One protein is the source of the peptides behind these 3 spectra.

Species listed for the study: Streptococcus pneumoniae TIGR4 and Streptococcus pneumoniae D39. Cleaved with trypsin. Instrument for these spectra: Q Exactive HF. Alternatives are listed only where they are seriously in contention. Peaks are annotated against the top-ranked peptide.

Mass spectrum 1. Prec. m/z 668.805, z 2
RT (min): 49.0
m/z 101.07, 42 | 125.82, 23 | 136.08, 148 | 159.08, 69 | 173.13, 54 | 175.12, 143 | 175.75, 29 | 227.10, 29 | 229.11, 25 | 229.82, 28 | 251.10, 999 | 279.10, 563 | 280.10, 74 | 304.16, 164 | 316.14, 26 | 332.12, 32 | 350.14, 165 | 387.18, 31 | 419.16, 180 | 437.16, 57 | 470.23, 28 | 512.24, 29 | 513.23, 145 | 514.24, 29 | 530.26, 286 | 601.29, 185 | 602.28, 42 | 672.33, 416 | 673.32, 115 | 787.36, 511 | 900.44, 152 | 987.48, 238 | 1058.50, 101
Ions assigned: 251.10 [a2], 279.10 [b2], 787.36 [y7], 672.33 [y6], 530.26 [y4], 987.48 [y9], 601.29 [y5], 419.16 [b4-H2O], 350.14 [b3], 304.16 [y2], 900.44 [y8], 136.08 [immonium Y], 513.23 [y4-NH3], 175.12 [y1], 1058.50 [y10], 159.08 [AS internal], 437.16 [b4], 602.28 [y11-H2O(2+)], 332.12 [b3-H2O], 227.10 [PE internal], 512.24 [y4-H2O]
Match: DYASIDAAPEER
Match confidence: 0.99
Other candidates: none close

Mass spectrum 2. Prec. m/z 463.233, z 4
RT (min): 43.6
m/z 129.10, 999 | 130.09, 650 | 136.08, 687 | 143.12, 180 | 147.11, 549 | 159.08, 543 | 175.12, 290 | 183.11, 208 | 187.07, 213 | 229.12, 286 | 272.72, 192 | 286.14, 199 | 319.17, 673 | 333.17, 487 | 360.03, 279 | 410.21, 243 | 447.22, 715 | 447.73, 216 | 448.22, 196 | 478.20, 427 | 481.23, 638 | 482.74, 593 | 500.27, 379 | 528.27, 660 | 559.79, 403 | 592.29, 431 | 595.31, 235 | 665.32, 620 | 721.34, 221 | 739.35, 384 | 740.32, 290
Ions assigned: 129.10 [y1-H2O], 447.22 [b7(2+)], 136.08 [immonium Y], 528.27 [b4], 130.09 [y1-NH3], 481.23 [b13(3+)], 665.32 [b5], 482.74 [b8(2+)], 147.11 [y1], 159.08 [DA-CO internal], 333.17 [b5(2+)], 559.79 [b10(2+)], 229.12 [b3(2+)], 595.31 [y5], 721.34 [b13(2+)], 187.07 [DA internal]
Match: RHYAHIDAPGHADYVK
Match confidence: 0.99
Other candidates: none close

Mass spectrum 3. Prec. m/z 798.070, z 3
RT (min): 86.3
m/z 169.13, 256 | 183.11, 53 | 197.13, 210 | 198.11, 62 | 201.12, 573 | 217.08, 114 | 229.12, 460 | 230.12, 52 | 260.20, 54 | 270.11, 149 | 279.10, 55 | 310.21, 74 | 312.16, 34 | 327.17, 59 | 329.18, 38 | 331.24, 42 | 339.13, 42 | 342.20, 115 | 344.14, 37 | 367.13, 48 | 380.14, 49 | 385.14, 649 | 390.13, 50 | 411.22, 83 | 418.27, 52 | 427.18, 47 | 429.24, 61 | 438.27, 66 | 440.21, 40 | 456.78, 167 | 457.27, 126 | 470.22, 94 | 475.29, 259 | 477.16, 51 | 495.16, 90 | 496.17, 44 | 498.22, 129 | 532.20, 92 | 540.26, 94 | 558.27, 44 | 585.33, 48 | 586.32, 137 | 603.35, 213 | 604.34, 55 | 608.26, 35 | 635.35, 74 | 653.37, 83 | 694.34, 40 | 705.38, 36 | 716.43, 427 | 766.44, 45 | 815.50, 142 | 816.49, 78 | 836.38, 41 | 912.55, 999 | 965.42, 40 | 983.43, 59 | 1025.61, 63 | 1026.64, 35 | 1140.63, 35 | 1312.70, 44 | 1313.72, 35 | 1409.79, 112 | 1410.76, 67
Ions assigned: 912.55 [y9], 385.14 [PGDD internal], 201.12 [a2], 229.12 [b2], 716.43 [y7], 475.29 [y5], 169.13 [PV-CO internal], 603.35 [y6], 197.13 [PV internal], 456.78 [y9(2+)], 270.11 [PGD internal], 815.50 [y8], 586.32 [y6-NH3], 498.22 [PGDDL internal], 457.27 [y5-H2O], 342.20 [b3], 217.08 [SE internal], 1409.79 [y14], 540.26 [b5-H2O], 411.22 [b4-H2O], 310.21 [LPV internal], 438.27 [PVIQ internal], 429.24 [b4], 983.43 [b8], 279.10 [YD internal], 260.20 [y2], 418.27 [y4], 380.14 [SEY internal], 585.33 [y6-H2O], 1312.70 [y13], 558.27 [b5], 331.24 [y3], 836.38 [b7], 965.42 [b8-H2O], 329.18 [GSAL internal], 344.14 [DDL internal], 705.38 [y14(2+)]
Match: DLLSEYDFPGDDLPVIQGSALK
Match confidence: 0.99
Other candidates: none close

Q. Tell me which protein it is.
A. Elongation factor Tu (tuf, Q04N79, Streptococcus pneumoniae).

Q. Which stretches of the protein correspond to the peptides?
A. DYASIDAAPEER (49-60), RHYAHIDAPGHADYVK (78-93), DLLSEYDFPGDDLPVIQGSALK (159-180).

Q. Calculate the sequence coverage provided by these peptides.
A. The covered part amounts to 50 of 398 residues (13%).